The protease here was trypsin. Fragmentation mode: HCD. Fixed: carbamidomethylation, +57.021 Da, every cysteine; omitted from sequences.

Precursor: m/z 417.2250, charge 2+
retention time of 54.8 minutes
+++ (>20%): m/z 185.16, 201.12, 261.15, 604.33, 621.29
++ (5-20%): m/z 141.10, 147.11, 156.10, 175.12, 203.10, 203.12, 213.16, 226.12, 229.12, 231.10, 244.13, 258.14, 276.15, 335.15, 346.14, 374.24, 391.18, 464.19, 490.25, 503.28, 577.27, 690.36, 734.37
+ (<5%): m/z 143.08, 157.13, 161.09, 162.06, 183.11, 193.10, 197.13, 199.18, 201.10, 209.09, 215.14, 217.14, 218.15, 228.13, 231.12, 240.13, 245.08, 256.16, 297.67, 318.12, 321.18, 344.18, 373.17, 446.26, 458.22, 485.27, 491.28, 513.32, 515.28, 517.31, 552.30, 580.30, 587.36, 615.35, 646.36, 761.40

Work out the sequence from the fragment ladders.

The precursor at m/z 417.2250 with charge 2+ has a neutral mass of 832.435 Da.

In the y series, reading runs from the C-terminus and begins at water plus a proton (19.018):
y1 147.11: +128.09 = K
y2 276.15: +129.04 = E
y3 391.18: +115.03 = D
y4 490.25: +99.07 = V
y5 621.29: +131.04 = M
y6 734.37: +113.08 = L/I
Step from the final y ion to the whole peptide (MH+): 99.07 = V

The spectrum matches VIMVDEK, whose calculated mass is 832.436 Da. The masses do not tell L from I, so that choice is not read from the ladders.

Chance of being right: 99%
Ions assigned:
m/z 185.16: a2
m/z 621.29: y5
m/z 276.15: y2
m/z 391.18: y3
m/z 258.14: y2-H2O
m/z 147.11: y1
m/z 490.25: y4
m/z 213.16: b2
m/z 346.14: internal MVD
m/z 734.37: y6
m/z 373.17: y3-H2O